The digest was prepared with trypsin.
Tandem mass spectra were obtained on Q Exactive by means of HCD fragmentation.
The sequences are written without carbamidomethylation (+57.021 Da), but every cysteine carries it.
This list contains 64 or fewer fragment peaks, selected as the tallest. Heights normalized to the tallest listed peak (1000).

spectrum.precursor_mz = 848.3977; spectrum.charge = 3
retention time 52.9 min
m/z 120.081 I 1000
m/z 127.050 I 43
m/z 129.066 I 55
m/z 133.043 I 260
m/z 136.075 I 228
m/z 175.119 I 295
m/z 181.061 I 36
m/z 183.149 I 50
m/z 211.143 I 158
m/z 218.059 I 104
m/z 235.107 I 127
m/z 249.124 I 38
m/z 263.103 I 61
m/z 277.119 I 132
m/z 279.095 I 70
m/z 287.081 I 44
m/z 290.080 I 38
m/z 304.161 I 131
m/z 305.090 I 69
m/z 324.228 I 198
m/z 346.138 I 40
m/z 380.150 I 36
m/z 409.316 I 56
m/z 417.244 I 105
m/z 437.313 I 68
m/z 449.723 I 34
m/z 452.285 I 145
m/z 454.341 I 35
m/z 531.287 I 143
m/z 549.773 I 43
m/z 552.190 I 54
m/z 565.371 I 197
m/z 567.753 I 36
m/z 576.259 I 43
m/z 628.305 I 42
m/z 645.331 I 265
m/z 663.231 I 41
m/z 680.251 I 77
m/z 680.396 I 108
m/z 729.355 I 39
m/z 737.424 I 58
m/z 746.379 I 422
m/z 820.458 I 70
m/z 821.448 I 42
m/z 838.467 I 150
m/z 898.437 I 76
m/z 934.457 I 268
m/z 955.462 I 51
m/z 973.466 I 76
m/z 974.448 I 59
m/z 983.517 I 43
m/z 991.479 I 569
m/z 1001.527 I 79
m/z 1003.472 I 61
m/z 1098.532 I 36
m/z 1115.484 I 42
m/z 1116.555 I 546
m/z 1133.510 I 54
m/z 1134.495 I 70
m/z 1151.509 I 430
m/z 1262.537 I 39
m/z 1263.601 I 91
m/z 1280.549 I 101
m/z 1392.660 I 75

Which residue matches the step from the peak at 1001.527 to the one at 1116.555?
Gap: 115.028 | Match: aspartate (D) | Residue mass: 115.027

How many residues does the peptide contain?
Residues: 22.

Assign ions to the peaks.
Imm-F at 120.08 | Imm-C(cam) at 133.04 | Imm-Y at 136.08 | y1+ at 175.12 | a2+ at 183.15 | b2+ at 211.14 | internal-CG at 218.06 | internal-DF-CO at 235.11 | internal-FE-CO at 249.12 | internal-DF at 263.10 | internal-FE at 277.12 | internal-YD at 279.10 | internal-CGS-H2O at 287.08 | internal-EC at 290.08 | y2+ at 304.16 | internal-CGS at 305.09 | b3+ at 324.23 | a4+ at 409.32 | y3+ at 417.24 | b4+ at 437.31 | internal-PLLQ at 452.29 | y4+ at 531.29 | b5+ at 565.37 | y10++ at 576.26 | y5-NH3+ at 628.31 | y5+ at 645.33 | b6+ at 680.40 | y6-NH3+ at 729.36 | b7+ at 737.42 | y6+ at 746.38 | b8-H2O+ at 820.46 | b8+ at 838.47 | y8+ at 934.46 | y9-H2O+ at 973.47 | y9-NH3+ at 974.45 | b9-H2O+ at 983.52 | y9+ at 991.48 | b9+ at 1001.53 | b10+ at 1116.56 | y10+ at 1151.51 | y11-H2O+ at 1262.54 | y11+ at 1280.55 | b12+ at 1392.66

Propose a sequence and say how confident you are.
1. IPLLQN[+0.9840]GTYDFECGSTTNNLER	near certain

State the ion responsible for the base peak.
Ion: Imm-F. m/z: 120.081. Corresponds to the immonium ion of phenylalanine.

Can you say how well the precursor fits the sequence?
That is an error of +2.6 ppm, since the calculated m/z is 848.3955.

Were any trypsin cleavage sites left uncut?
Count: 0.

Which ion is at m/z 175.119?
m/z 175.119 is assigned as y1+, that is, the last residue (R), charge 1+.